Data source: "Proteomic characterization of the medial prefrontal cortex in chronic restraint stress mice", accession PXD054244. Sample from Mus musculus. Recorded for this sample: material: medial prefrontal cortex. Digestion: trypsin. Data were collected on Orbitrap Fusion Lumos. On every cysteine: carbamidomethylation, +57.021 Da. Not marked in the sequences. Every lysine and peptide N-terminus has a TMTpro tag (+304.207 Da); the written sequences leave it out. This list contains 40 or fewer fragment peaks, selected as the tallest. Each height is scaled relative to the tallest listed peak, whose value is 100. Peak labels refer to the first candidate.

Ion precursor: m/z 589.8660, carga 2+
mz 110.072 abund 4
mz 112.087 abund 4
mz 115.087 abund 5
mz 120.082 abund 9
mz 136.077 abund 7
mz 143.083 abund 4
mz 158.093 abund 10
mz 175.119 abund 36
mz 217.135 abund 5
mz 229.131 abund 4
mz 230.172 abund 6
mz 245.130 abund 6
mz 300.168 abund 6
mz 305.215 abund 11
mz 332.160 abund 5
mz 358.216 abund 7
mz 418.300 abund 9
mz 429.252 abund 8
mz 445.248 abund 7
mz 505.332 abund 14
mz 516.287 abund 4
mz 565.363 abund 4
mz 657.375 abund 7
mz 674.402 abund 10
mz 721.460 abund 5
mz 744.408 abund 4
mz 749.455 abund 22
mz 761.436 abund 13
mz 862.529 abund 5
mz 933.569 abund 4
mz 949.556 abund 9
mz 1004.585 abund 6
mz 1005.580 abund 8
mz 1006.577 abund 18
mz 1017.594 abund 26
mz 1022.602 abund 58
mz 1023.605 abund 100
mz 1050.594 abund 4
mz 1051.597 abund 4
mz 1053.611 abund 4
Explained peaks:
mz,ion
175.119,y1 +R
674.402,y6
761.436,y7 +S
418.300,b1 +L
505.332,b2 +S
749.455,b4 +PF
862.529,b5 +L
933.569,b6 +A
158.093,y1-NH3
229.131,y2-NH3
300.168,y3-NH3
657.375,y6-NH3
744.408,y7-NH3
721.460,a4
332.160,internal-SPF
358.216,internal-PFL
429.252,internal-PFLA
445.248,internal-SPFL
112.087,immonium R-NH3
120.082,immonium F
305.215,tag ion
What it could be:
* LSPFLAAR - very strong
Modified residues: only the fixed ones
Formula: C49[13C]7H92N12[15N]2O13
Calculated monoisotopic mass: 1177.7144 Da
Precursor mass error: +2.6 ppm
Bond coverage: 6 of 7
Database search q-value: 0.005
Source protein: TBC1 domain family member 24 (Tbc1d24, Q3UUG6)
Taxon: Mus musculus
Order not fixed by the main ion series: P3-F4